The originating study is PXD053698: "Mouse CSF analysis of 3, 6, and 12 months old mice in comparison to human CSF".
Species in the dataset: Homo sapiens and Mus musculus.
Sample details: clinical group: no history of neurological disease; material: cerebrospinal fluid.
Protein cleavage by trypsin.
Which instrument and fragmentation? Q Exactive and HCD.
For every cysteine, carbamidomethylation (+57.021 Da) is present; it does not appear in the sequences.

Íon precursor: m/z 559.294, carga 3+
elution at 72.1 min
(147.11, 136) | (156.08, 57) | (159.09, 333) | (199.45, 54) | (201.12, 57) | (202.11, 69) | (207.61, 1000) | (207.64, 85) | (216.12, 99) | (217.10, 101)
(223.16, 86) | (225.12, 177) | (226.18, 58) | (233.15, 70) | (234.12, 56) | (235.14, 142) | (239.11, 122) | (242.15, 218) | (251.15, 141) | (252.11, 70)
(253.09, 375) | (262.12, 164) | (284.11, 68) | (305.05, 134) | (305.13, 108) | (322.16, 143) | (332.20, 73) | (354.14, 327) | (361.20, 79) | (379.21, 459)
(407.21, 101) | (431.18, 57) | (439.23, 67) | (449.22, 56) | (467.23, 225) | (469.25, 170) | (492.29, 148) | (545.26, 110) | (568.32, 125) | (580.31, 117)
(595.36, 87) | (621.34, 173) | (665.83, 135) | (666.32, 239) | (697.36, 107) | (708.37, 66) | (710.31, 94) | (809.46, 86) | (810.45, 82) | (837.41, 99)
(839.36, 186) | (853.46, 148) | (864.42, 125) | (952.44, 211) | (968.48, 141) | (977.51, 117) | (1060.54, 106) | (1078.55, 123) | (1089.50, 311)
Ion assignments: 379.21 = b3, 354.14 = internal THD, 467.23 = internal LTHD, 242.15 = b2, 225.12 = b2-NH3, 621.34 = b5, 492.29 = b4, 665.83 = b11^2, 864.42 = b7, 1078.55 = b9, 580.31 = y5-H2O, 977.51 = b8, 1060.54 = b9-H2O, 361.20 = b3-H2O, 233.15 = y2
Top candidate: LQHLENELTHDIIT
Reliability: very high, 99%
Could also be: -
Elemental formula: C73H118N20O25
Theoretical neutral mass: 1674.8577 Da
Explained intensity: 29%
Backbone bonds with an ion: 9 of 13
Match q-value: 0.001
Cleavage: one end was not made by the enzyme